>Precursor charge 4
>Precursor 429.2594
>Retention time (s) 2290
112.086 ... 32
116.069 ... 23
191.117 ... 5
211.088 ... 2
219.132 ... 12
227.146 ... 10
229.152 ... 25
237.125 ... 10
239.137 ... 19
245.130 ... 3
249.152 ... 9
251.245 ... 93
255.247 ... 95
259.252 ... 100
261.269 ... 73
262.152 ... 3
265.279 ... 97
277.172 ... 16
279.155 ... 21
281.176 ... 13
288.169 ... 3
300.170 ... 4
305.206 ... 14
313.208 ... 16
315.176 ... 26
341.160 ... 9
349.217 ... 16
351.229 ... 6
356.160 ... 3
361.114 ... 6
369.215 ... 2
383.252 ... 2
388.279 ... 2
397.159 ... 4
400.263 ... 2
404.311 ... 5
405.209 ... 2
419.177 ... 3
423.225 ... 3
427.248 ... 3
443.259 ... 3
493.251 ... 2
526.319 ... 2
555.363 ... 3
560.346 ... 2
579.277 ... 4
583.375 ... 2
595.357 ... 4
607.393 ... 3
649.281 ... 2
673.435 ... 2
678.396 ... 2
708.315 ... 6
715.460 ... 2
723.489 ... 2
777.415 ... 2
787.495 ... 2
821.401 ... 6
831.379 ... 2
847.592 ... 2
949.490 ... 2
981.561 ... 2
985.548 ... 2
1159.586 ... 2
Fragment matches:
* 262.15 = y2 +SR
* 579.28 = y5 +STE
* 708.32 = y6 +E
* 821.40 = y7 +L
* 112.09 = imm R-NH3
Peptide call: [TMTpro]-RK[TMTpro]LESTESR
Posterior probability: 0.90
Alternative assignments: none
PTMs: a TMTpro tag on the N-terminus and a TMTpro tag on K2
Mass error: +3.2 ppm
Explained intensity: 6%
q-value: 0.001
Order not fixed by the main ion series: R1-K2, S5-E7, S8-R9

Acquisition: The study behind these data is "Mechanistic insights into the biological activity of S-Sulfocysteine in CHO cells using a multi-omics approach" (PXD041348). This sample is of Cricetulus griseus origin. Recorded for this sample: run type: fraction series; strain: CHO-K1 GS; material: cells; extract: tryptic peptides, high pH reversed-phase fraction; fraction: fraction 3. Proteins were proteolysed with trypsin. The peptides were measured on timsTOF Pro.